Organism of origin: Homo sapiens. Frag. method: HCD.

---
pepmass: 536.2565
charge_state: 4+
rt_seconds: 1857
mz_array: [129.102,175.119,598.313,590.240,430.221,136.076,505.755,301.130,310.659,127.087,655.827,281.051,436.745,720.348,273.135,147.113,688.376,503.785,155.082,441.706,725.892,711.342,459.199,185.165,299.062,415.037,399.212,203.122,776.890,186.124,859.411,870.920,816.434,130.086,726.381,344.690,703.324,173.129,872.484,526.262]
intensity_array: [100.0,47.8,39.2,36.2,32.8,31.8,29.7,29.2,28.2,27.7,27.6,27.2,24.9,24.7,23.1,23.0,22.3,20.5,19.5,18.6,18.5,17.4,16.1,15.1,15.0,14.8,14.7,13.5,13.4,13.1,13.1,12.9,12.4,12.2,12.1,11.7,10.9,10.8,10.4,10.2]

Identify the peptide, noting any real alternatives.
HYTGMLEDGKKFDSSRDR (confidence 99%)

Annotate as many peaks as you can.
| m/z | ion |
|---|---|
| 136.08 | immonium Y |
| 175.12 | y_1 |
| 186.12 | internal GK |
| 273.14 | a_2 |
| 301.13 | b_2 |
| 310.66 | y_5²⁺ |
| 399.21 | y_10³⁺ |
| 441.71 | y_7²⁺ |
| 459.20 | b_4 |
| 505.76 | y_8²⁺ |
| 590.24 | b_5 |
| 598.31 | y_10²⁺ |
| 655.83 | y_11²⁺ |
| 703.32 | b_6 |
| 711.34 | y_12-H2O²⁺ |
| 720.35 | y_12²⁺ |
| 776.89 | y_13²⁺ |
| 870.92 | y_15²⁺ |

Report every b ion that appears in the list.
b2, b4, b5 and b6.

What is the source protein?
Peptidyl-prolyl cis-trans isomerase FKBP1A (FKBP1A, P62942), residues 26 to 43; it is shared, with other genes numbering 1.